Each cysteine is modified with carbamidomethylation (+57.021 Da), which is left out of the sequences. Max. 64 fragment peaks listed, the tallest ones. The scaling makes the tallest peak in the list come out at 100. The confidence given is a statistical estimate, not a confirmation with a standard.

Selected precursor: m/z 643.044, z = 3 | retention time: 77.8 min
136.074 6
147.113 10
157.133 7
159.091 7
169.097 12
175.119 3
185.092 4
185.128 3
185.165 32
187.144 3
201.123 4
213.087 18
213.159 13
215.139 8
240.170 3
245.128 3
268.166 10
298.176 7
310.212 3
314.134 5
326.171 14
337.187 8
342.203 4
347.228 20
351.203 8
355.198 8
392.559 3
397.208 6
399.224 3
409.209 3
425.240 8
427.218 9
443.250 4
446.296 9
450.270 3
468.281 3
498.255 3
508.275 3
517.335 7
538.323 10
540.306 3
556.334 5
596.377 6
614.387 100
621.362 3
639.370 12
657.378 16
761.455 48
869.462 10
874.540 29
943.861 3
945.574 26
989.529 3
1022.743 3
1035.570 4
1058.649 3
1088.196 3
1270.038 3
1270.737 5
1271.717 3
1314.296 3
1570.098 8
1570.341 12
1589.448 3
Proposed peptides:
- LVETLTPDIALFPAVSLK, 0.99
Modified residues: none; Formula: C91H151N19O26; Intensity explained: 81%; Bonds covered: 14 of 17; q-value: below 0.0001; Observed mass: 1926.110 Da
Assigned peaks: 147.113 y1, 347.228 y3, 446.296 y4, 517.335 y5, 614.387 y6, 761.455 y7, 874.540 y8, 945.574 y9, 1270.737 y12, 213.159 b2, 342.203 b3, 443.250 b4, 556.334 b5, 657.378 b6, 869.462 b8, 215.139 y4-NH3++, 596.377 y6-H2O, 425.240 b4-H2O, 538.323 b5-H2O, 639.370 b6-H2O, 1035.570 b10-H2O, 185.165 a2, 157.133 int(IA-CO), 169.097 int(PA), 185.092 int(PD-CO), 185.128 int(IA), 201.123 int(SL), 213.087 int(PD), 245.128 int(FP), 268.166 int(PAV), 314.134 int(TPD), 326.171 int(PDI), 355.198 int(PAVS), 397.208 int(PDIA), 427.218 int(LTPD), 468.281 int(PAVSL)

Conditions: Material from Schistosoma mansoni was analysed. Sample conditions: material: esophageal fragment; time: adult, 45 days after mouse infection. The digesting enzyme was trypsin.